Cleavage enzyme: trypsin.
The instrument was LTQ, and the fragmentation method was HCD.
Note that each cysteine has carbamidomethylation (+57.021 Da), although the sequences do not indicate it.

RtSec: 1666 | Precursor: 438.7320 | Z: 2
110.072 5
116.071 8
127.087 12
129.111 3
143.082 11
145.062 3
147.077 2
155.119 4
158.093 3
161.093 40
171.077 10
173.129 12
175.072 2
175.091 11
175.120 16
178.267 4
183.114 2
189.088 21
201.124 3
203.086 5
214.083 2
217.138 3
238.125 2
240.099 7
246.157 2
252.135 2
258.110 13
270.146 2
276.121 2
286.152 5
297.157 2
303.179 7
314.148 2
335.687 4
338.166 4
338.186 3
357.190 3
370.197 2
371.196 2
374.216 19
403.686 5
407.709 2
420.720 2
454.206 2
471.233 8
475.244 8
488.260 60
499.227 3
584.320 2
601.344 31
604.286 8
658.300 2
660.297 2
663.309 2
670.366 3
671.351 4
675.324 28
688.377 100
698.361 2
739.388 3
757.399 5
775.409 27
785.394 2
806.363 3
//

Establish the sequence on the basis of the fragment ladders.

Precursor: m/z 438.7320; charge: 2+; neutral mass: 875.449 Da.

y series read C-terminus first; origin at water plus a proton (19.018):
y1 175.120: +156.102 = R
y2 303.179: +128.059 = Q
y3 374.216: +71.037 = A
y4 488.260: +114.044 = N
y5 601.344: +113.084 = L/I
y6 688.377: +87.033 = S
y7 775.409: +87.032 = S
Remainder from the last y ion to MH+: 101.05 = T

b series from the N-terminal end, starting value H+ (1.007):
b2 189.088: +188.081 = a gap consistent with G + M, or S + T
b3 276.121: +87.033 = S

It matches TSSLNAQR, which is 875.446 Da by calculation. Telling L from I takes more than these masses.

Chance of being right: 99%
Identified fragments:
ion	m/z
internal-SS-CO	147.077
y1-NH3+	158.093
a2+	161.093
b2-H2O+	171.077
internal-SL-CO	173.129
internal-SS	175.072
y1+	175.120
internal-SL-H2O	183.114
b2+	189.088
internal-SL	201.124
b3-H2O+	258.110
b3+	276.121
y2-NH3+	286.152
y2+	303.179
internal-NAQ	314.148
y6-H2O++	335.687
y3-NH3+	357.190
b4-H2O+	371.196
y3+	374.216
y4-NH3+	471.233
y4+	488.260
y5-NH3+	584.320
y5+	601.344
y6-H2O+	670.366
y6-NH3+	671.351
y6+	688.377
y7-H2O+	757.399
y7+	775.409